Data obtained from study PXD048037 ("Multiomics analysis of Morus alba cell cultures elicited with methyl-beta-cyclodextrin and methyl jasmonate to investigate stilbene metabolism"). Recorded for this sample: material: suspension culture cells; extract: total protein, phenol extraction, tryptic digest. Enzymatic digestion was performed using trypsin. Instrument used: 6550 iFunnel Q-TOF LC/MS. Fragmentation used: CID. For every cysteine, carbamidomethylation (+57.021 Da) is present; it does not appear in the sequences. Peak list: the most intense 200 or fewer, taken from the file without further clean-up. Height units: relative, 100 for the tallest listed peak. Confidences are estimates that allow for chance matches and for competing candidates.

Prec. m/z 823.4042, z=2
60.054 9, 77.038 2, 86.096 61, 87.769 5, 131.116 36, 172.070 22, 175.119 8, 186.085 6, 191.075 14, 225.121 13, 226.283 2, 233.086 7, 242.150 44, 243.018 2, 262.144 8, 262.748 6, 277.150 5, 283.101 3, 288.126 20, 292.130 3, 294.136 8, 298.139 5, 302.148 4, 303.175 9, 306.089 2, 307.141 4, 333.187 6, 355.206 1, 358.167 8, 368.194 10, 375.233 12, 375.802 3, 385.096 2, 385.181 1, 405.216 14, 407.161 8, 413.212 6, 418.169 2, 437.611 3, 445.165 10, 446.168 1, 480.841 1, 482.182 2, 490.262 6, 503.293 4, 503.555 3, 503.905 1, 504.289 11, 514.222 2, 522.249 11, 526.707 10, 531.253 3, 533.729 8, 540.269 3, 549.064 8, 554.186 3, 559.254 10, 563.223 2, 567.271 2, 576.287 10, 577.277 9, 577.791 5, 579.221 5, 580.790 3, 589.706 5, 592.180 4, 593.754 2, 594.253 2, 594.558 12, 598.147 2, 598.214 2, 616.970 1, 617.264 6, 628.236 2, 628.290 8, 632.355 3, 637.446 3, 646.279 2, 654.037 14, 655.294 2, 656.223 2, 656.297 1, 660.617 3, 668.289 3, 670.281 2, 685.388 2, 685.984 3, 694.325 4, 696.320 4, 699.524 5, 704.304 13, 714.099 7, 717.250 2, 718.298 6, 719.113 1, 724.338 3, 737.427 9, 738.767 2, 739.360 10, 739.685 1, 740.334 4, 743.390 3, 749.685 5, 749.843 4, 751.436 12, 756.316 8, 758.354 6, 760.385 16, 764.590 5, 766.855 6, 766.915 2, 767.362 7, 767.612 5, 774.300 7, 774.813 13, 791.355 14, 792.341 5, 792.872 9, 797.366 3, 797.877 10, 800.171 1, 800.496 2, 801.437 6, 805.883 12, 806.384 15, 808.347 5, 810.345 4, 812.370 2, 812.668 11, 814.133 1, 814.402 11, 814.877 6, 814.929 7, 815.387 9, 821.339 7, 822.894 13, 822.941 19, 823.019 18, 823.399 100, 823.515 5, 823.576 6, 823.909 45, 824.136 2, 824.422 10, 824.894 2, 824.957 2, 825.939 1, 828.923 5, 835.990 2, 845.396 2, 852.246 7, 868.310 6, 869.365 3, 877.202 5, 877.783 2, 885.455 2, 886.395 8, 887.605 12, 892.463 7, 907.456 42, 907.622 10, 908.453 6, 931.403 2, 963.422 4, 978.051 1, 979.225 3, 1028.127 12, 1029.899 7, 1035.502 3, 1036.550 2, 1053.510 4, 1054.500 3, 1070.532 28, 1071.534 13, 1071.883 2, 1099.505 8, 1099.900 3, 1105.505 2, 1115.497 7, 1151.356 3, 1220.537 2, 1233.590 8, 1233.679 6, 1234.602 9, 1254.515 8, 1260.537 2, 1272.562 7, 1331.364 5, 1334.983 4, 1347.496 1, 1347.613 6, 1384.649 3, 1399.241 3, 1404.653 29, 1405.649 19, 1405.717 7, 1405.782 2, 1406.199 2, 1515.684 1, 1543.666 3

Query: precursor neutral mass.
With 1.00728 as the proton mass, (m/z − 1.00728) × 2 = 1644.794 Da.

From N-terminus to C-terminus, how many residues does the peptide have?
Residues: 13.

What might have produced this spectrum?
LQGNYYFQEQLSR - firm

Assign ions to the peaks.
823.399 (parent 2+), 86.096 (imm. L/I), 242.150 (b2), 907.456 (y7), 1404.653 (y11), 1070.532 (y8), 1405.649 (y11 isotope), 760.385 (y6), 1071.534 (y8 isotope), 225.121 (b2-NH3), 375.233 (y3), 814.402 (parent-H2O 2+), 559.254 (b5-NH3), 576.287 (b5), 1234.602 (y9 isotope), 886.395 (b7), 1254.515 (b10-NH3), 1233.590 (y9), 175.119 (y1), 767.362 (y12 2+ isotope), 413.212 (b4), 814.877 (parent-NH3 2+), 1347.613 (y10), 908.453 (y7 isotope), 758.354 (y12-NH3 2+), 766.855 (y12 2+), 694.325 (y11-NH3 2+), 1053.510 (y8-NH3), 503.293 (y4), 1384.649 (b11), 869.365 (b7-NH3), 1515.684 (y12-NH3)

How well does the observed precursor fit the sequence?
The m/z should be 823.4021 in theory, so the error is +2.6 ppm.

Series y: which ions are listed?
y1, y3, y4, y6, y7, y8, y9, y10, y11 and y12.

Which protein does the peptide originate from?
Gamma carbonic anhydrase 1 (L484_009014, W9RQB8, Morus notabilis), residues 29 to 41.